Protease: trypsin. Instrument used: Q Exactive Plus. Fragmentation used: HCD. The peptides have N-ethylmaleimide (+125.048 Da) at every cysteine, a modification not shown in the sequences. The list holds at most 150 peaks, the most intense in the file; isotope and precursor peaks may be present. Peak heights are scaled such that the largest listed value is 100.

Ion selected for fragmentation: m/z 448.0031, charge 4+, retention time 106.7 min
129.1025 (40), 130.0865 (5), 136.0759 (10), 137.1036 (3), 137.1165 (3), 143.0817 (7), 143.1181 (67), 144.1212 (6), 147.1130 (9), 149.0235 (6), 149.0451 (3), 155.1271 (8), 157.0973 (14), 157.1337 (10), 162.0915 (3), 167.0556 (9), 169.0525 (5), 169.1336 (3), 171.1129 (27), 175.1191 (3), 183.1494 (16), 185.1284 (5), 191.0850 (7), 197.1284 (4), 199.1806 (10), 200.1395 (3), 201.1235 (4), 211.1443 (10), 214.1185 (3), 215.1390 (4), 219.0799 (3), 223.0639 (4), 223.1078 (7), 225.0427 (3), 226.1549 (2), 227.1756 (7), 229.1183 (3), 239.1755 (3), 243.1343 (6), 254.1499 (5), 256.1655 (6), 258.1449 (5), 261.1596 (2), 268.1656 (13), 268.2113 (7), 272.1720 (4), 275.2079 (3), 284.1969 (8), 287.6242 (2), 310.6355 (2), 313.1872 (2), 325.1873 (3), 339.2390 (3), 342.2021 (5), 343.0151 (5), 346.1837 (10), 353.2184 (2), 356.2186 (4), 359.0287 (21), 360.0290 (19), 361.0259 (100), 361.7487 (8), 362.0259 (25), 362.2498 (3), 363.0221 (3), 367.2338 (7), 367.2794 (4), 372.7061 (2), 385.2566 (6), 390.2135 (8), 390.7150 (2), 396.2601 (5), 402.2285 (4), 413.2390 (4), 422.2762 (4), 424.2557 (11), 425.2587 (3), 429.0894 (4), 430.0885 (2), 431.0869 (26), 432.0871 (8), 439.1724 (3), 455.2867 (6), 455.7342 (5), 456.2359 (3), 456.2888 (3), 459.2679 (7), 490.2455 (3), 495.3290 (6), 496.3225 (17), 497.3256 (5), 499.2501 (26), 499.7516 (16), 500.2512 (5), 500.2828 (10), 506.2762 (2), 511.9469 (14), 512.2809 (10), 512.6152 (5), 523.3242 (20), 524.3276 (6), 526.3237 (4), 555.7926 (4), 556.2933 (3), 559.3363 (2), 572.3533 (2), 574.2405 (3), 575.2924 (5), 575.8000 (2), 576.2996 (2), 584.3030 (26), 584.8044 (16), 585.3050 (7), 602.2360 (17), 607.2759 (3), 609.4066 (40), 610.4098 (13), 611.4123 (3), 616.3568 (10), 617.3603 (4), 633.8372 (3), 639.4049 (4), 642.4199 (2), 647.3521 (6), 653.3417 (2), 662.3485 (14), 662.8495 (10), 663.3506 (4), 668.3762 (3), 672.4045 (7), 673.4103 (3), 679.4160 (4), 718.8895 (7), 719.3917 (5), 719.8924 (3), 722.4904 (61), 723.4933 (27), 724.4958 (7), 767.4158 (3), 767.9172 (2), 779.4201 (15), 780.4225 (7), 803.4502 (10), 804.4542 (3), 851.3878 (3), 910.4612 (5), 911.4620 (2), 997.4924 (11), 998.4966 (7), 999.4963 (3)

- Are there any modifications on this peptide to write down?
  None to report.

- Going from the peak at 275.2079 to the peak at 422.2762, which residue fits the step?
  Difference 147.0683, in line with phenylalanine (F) (residue mass 147.0684).

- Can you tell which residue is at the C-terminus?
  Lysine, i.e. K.

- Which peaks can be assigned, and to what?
  147.1130: y1 +K, 275.2079: y2 +K, 422.2762: y3 +F, 559.3363: y4 +H, 616.3568: y5 +G, 779.4201: y6 +Y, 390.2135: y6^2+, 910.4612: y7 +M, 455.7342: y7^2+, 997.4924: y8 +S, 499.2501: y8^2+, 555.7926: y9^2+ +L, 584.3030: y10^2+ +G, 633.8372: y11^2+ +V, 662.3485: y12^2+ +G, 718.8895: y13^2+ +L, 767.4158: y14^2+ +P, 511.9469: y14^3+, 157.0973: b2 +GV, 256.1655: b3 +V, 353.2184: b4 +P, 523.3242: b6 +LG, 679.4160: b8 +VG, 130.0865: y1-NH3, 490.2455: y8-H2O^2+, 575.2924: y10-H2O^2+, 653.3417: y12-H2O^2+, 129.1025: a2, 495.3290: a6, 214.1185: internal GVG, 258.1449: internal GLS, 268.1656: internal PLG, 367.2338: internal VPLG, 424.2557: internal PLGVG, 136.0759: imm Y, 390.7150: y6^2+ M+1, 425.2587: internal PLGVG M+1, 456.2359: y7^2+ M+1, 499.7516: y8^2+ M+1, 500.2512: y8^2+ M+2, 512.2809: y14^3+ M+1, 512.6152: y14^3+ M+2, 524.3276: b6 M+1, 556.2933: y9^2+ M+1, 584.8044: y10^2+ M+1, 585.3050: y10^2+ M+2, 617.3603: y5 M+1, 662.8495: y12^2+ M+1, 663.3506: y12^2+ M+2, 719.3917: y13^2+ M+1, 719.8924: y13^2+ M+2, 767.9172: y14^2+ M+1, 780.4225: y6 M+1, 911.4620: y7 M+1, 998.4966: y8 M+1, 999.4963: y8 M+2

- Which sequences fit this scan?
  #1 GVVPLGVGLSMYGHFKK 99%

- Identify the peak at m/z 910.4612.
  m/z 910.4612 is assigned as y7, that is, the last 7 residues (MYGHFKK), charge 1+.

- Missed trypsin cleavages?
  Cleavage did not occur after K16; the total is 1.

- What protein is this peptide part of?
  Ligatin (eIF2D, Q9GU72), residues 114 to 130.